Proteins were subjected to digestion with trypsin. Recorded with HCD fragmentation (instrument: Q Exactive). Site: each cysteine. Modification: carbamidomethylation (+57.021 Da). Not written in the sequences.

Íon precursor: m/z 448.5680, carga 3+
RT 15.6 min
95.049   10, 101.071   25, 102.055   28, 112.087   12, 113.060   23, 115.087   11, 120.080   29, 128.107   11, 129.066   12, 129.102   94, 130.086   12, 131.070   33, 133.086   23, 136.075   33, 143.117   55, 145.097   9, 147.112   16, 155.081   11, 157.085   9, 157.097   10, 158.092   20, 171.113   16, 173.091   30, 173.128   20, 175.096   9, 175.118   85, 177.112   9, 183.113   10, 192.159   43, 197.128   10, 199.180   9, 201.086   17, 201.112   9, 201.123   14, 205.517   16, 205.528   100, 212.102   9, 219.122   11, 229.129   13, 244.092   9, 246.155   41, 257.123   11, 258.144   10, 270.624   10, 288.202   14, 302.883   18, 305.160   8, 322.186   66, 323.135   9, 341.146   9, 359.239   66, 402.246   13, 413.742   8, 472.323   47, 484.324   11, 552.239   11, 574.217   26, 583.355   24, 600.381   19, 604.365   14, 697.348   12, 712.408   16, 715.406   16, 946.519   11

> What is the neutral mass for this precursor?
First m/z − 1.00728, then × 3: 1342.682 Da.

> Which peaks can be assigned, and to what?
101.071 (Q immonium), 102.055 (E immonium), 112.087 (R-NH3 immonium), 158.092 (y1-NH3), 173.091 (a2), 175.118 (y1), 201.086 (b2), 229.129 (y2-NH3), 246.155 (y2), 359.239 (y3), 472.323 (y4), 583.355 (y5-NH3), 600.381 (y5), 715.406 (y6)

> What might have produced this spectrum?
  AEQQTADQLLAR (99%)